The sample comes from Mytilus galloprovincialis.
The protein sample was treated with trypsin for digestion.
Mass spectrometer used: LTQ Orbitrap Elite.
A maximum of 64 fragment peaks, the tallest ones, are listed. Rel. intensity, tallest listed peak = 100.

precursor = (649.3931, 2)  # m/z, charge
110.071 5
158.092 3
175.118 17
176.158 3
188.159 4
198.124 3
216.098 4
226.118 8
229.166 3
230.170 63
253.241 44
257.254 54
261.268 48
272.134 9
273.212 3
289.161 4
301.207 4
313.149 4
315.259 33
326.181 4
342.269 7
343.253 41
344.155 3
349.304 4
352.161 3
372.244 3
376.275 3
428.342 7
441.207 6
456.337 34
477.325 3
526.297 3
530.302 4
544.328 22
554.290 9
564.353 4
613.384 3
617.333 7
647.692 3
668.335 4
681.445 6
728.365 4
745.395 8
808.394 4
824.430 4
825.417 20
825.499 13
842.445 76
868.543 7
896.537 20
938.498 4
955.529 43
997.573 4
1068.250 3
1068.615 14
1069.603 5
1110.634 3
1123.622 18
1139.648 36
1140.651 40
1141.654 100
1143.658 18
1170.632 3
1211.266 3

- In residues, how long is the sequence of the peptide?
  The peptide has 10 residues.

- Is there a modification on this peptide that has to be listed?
  The answer is yes: a TMT 6/10/11-plex tag on the N-terminus.

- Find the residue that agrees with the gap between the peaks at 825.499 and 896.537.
  Here the gap is 71.038, a match for alanine (A) with its residue mass of 71.037.

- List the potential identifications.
  [+229.1629]-ILPQSGAINR
Probability correct: 0.99
Other contenders: n/a

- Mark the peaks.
  y8 842.445
cleaved tag 230.170
y9 955.529
b1 343.253
b2 456.337
a1 315.259
y8-17 825.417
b7 896.537
y1 175.118
b6 825.499
y2-17 272.134
internal PQSGAI 554.290
y7 745.395
a7 868.543
y6 617.333
a2 428.342
internal PQSGA 441.207
b4 681.445
y7-17 728.365
y9-17 938.498
internal SGA 216.098
internal PQS 313.149
y5 530.302
y2 289.161
y8-18 824.430
internal QSGA 344.155
y1-17 158.092

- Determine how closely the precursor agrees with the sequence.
  A theoretical m/z of 649.3931 puts the error at 0.0 ppm.

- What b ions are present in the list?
  b1, b2, b4, b6 and b7.